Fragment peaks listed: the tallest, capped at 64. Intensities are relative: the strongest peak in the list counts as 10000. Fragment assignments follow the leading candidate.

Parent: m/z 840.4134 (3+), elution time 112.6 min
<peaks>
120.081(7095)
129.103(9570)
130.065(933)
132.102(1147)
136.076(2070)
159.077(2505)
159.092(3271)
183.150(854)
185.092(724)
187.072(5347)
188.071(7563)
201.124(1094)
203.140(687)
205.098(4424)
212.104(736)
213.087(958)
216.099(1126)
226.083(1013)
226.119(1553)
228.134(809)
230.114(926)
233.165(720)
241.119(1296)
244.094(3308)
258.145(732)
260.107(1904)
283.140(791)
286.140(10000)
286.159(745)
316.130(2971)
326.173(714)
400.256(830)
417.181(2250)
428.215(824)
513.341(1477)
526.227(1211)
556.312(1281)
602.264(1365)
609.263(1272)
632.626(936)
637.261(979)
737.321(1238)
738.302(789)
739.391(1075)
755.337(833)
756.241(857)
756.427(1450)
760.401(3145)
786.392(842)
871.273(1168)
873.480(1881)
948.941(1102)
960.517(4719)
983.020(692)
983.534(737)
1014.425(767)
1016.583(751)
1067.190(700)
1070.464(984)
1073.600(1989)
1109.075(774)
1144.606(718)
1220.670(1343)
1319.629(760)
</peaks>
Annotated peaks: [(120.081, "F immonium"), (159.077, "a2"), (159.092, "W immonium"), (187.072, "b2"), (201.124, "int(LS)"), (205.098, "y1"), (212.104, "int(TQ-H2O)"), (216.099, "int(NE-CO)"), (226.083, "int(NE-H2O)"), (226.119, "int(PQ)"), (228.134, "int(LN)"), (230.114, "int(TQ)"), (244.094, "int(NE)"), (258.145, "a3"), (260.107, "int(MQ)"), (283.140, "int(QGP)"), (286.140, "b3"), (316.130, "y2-H2O"), (400.256, "int(SIKA)"), (417.181, "b4"), (428.215, "int(ALNE)"), (602.264, "b6"), (760.401, "y6"), (873.480, "y7"), (960.517, "y8"), (1070.464, "b10"), (1073.600, "y9"), (1220.670, "y10")]
What it could be:
1) DAVMQGPQNETQFLSIKALNEW	99%
Modifications: none | Elemental formula: C111H171N29O36S | Monoisotopic mass: 2518.2162 Da | Precursor mass error: +0.9 ppm | Bond coverage: 11 of 21 | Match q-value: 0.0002 | Protein: Eukaryotic translation initiation factor 3 subunit D (LOC113492047, A0A7E5VA16) | Location: 375-396 | Taxon: Trichoplusia ni | Order taken from the database: D1-A2, Q5-G6, P7-E10, T11-Q12, K17-E21

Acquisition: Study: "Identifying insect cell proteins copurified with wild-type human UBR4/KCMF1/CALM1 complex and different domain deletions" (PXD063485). Sample organism: Trichoplusia ni. Sample details: strain: High Five cells; material: purified recombinant human UBR4/KCMF1/CALM1 complex with copurified insect proteins; extract: HisTrap affinity and size-exclusion purification. The protein sample was treated with Asp-N for digestion. The instrument in this experiment was Orbitrap Exploris 480; ions were fragmented by HCD.